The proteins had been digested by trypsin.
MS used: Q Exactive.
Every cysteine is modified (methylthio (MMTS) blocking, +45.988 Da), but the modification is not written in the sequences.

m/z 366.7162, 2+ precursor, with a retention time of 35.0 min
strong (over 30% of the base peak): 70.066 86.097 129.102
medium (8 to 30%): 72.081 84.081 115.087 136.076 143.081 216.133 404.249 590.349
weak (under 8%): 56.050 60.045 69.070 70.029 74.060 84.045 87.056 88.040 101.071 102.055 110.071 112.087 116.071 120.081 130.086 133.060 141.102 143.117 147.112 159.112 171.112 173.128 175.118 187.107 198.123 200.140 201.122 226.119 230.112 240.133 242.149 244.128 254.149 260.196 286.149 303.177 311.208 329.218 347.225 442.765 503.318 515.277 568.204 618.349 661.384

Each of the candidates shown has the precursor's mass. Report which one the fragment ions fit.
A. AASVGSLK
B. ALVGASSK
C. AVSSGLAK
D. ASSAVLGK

AASVGSLK, option A.

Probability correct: 99%
Peak annotations: 60.045 -> Imm-S, 72.081 -> Imm-V, 84.081 -> Imm-K-NH3, 86.097 -> Imm-L/I, 115.087 -> a2, 129.102 -> y1-H2O, 130.086 -> y1-NH3, 143.081 -> b2, 147.112 -> y1, 226.119 -> internal SVG-H2O, 230.112 -> b3, 244.128 -> internal SVG, 260.196 -> y2, 329.218 -> y3-H2O, 347.225 -> y3, 404.249 -> y4, 503.318 -> y5, 590.349 -> y6, 661.384 -> y7